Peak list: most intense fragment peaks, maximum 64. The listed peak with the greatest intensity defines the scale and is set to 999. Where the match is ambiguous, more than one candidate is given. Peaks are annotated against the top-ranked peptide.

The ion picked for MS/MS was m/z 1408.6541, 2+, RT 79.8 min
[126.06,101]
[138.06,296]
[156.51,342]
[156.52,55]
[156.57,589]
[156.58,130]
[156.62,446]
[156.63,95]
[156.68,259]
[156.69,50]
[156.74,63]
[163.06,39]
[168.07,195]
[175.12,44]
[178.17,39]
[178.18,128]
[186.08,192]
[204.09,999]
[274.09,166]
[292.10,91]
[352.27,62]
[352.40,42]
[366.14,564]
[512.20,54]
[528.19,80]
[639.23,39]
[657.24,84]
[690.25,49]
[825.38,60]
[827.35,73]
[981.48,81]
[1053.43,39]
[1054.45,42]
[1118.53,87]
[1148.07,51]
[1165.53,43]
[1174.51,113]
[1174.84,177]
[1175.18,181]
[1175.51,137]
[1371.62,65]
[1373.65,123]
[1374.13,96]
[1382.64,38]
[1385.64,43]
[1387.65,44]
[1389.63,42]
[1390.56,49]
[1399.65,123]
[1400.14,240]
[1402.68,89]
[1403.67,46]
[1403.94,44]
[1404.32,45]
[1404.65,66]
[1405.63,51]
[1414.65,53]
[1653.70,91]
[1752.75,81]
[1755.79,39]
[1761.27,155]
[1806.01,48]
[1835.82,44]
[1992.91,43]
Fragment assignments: y1 = 175.12 | y8 = 825.38 | y10 = 981.48 | y11 = 1118.53 | parent-18^2+ = 1399.65 | parent-17^2+ = 1400.14 | b18 = 1835.82
Possible sequences:
1. FGQLMSEFGGSGTGGWVHGVSFSASGNR (prob. 60%)
Measured neutral mass: 2815.294 Da

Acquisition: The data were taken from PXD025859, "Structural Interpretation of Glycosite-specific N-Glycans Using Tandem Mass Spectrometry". Recorded for this sample: organism: Mus musculus; material: brain; treatment: untreated; extract: MAX glycopeptide enrichment. The sample was digested using trypsin. Instrument: Orbitrap Fusion Lumos, HCD.